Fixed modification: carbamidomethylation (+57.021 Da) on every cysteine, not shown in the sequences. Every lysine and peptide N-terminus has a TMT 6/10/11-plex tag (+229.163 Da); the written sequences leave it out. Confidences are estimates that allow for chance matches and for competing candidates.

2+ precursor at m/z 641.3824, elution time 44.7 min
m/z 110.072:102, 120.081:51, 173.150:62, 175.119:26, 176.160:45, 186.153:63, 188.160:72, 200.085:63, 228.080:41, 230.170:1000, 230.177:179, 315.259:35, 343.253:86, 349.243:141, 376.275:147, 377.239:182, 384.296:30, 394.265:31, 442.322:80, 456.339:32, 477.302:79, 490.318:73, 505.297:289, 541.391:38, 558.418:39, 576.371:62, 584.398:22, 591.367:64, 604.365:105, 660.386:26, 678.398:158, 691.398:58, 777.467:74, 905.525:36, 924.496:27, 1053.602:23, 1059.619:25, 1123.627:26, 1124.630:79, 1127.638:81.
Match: FQVSTNK
Conf.: near certain, 99%
Precursor error: +0.6 ppm
Bond coverage: 6 of 6
From protein: Structural maintenance of chromosomes flexible hinge domain-containing protein 1 (SMCHD1, A6NHR9)
Protein positions: 519-525
Taxon: Homo sapiens
Precursor neutral mass: 1280.750 Da
Residues the ladder does not order: none
Fragment matches:
m/z 110.072:102 none, 120.081:51 imm F, 173.150:62 none, 175.119:26 none, 176.160:45 none, 186.153:63 none, 188.160:72 none, 200.085:63 none, 228.080:41 none, 230.170:1000 tag ion, 230.177:179 none, 315.259:35 none, 343.253:86 none, 349.243:141 a1, 376.275:147 y1, 377.239:182 b1, 384.296:30 none, 394.265:31 none, 442.322:80 none, 456.339:32 none, 477.302:79 a2, 490.318:73 y2, 505.297:289 b2, 541.391:38 none, 558.418:39 none, 576.371:62 a3, 584.398:22 none, 591.367:64 y3, 604.365:105 b3, 660.386:26 y4-H2O, 678.398:158 y4, 691.398:58 b4, 777.467:74 y5, 905.525:36 y6, 924.496:27 none, 1053.602:23 none, 1059.619:25 none, 1123.627:26 none, 1124.630:79 none, 1127.638:81 none.

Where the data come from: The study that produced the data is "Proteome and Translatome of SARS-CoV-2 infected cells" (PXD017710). The sample material stems from Homo sapiens. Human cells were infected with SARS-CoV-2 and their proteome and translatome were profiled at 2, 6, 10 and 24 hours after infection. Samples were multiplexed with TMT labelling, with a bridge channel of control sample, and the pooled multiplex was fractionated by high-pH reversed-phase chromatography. Experimental condition: run type: fraction series; material: cells; fraction: 7. Enzyme: trypsin. The measurements used Q Exactive HF as the mass spectrometer and HCD for fragmentation.